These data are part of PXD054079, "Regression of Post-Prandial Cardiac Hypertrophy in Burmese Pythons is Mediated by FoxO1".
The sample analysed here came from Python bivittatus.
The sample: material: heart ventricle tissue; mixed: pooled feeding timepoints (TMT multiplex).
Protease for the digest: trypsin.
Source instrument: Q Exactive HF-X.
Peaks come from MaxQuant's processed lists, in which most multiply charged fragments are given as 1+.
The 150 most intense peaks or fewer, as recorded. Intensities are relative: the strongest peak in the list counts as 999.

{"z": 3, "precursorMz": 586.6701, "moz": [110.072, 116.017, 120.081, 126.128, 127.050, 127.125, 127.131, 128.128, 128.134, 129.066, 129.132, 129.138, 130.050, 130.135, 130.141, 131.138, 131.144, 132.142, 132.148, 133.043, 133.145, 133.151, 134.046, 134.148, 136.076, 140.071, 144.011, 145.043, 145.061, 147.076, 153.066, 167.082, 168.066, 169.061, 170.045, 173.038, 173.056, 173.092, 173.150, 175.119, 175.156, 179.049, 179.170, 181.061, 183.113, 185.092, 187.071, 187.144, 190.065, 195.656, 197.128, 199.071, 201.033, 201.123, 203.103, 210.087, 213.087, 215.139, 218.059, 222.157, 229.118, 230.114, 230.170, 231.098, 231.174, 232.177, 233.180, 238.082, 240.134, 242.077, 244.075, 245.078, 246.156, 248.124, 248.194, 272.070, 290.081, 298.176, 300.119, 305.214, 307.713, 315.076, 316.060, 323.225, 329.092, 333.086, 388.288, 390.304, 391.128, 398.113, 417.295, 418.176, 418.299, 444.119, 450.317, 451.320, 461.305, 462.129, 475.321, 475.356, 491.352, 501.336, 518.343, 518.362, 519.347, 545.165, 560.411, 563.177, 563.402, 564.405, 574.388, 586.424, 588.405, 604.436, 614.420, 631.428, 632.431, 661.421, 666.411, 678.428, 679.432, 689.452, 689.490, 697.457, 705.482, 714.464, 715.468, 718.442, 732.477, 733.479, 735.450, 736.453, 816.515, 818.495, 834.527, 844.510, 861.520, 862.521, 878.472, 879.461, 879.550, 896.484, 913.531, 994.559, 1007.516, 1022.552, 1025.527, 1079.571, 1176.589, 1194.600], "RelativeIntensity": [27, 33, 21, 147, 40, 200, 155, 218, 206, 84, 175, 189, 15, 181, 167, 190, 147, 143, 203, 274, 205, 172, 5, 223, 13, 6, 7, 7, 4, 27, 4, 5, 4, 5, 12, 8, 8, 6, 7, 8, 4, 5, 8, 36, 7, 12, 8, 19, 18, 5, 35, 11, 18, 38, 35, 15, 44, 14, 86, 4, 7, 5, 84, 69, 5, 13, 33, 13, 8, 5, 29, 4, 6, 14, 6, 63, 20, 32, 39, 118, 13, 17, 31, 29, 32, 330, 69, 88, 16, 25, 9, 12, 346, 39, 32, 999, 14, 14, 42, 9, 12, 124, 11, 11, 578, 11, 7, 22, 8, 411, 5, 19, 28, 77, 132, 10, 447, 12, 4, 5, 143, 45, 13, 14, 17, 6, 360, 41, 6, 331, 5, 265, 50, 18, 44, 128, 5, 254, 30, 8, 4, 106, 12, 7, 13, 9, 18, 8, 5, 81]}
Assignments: 451.320 -> y(1); 564.405 -> y(2); 679.432 -> y(3); 736.453 -> y(4); 896.484 -> y(5); 1025.527 -> y(6); 418.299 -> b(1); 519.347 -> b(2); 632.431 -> b(3); 733.479 -> b(4); 862.521 -> b(5); 1022.552 -> b(6); 1079.571 -> b(7); 1194.600 -> b(8); 661.421 -> y(3)-H2O; 718.442 -> y(4)-H2O; 878.472 -> y(5)-H2O; 879.461 -> y(5)-NH3; 1007.516 -> y(6)-H2O; 501.336 -> b(2)-H2O; 614.420 -> b(3)-H2O; 715.468 -> b(4)-H2O; 844.510 -> b(5)-H2O; 1176.589 -> b(8)-H2O; 390.304 -> a(1); 491.352 -> a(2); 604.436 -> a(3); 705.482 -> a(4); 834.527 -> a(5); 994.559 -> a(6); 145.061 -> internal-GD-CO; 173.056 -> internal-GD; 187.144 -> internal-TI-CO; 190.065 -> internal-C[Carbamidomethyl]G-CO; 197.128 -> internal-TI-H2O; 201.123 -> internal-DL-CO; 203.103 -> internal-TE-CO; 213.087 -> internal-TE-H2O; 215.139 -> internal-TI; 218.059 -> internal-C[Carbamidomethyl]G; 229.118 -> internal-DL; 231.098 -> internal-TE; 272.070 -> internal-EC[Carbamidomethyl]-H2O; 290.081 -> internal-EC[Carbamidomethyl]; 333.086 -> internal-C[Carbamidomethyl]GD; 391.128 -> internal-TEC[Carbamidomethyl]; 462.129 -> internal-EC[Carbamidomethyl]GD; 133.043 -> C(cam) immonium; 305.214 -> tag ion; 126.128 -> reporter ion; 127.125 -> reporter ion; 127.131 -> reporter ion; 128.128 -> reporter ion; 128.134 -> reporter ion; 129.132 -> reporter ion; 129.138 -> reporter ion; 130.135 -> reporter ion; 130.141 -> reporter ion; 131.138 -> reporter ion; 131.144 -> reporter ion; 132.142 -> reporter ion; 132.148 -> reporter ion; 133.145 -> reporter ion; 133.151 -> reporter ion; 134.148 -> reporter ion; 134.046 -> C(cam) immonium 13C
Proposed peptide: [TMTpro]-ITITEC[Carbamidomethyl]GDLK[TMTpro] (secure, 99%)
Monoisotopic mass: 1756.9890 Da; Matched intensity: 86%; Bonds covered: 9 of 9; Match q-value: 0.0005; Protein match: Peptidyl-prolyl cis-trans isomerase (PPIA, A0A9F2QTF1); Position in protein: 156-165; Taxon: Python bivittatus; Measured neutral mass: 1756.988 Da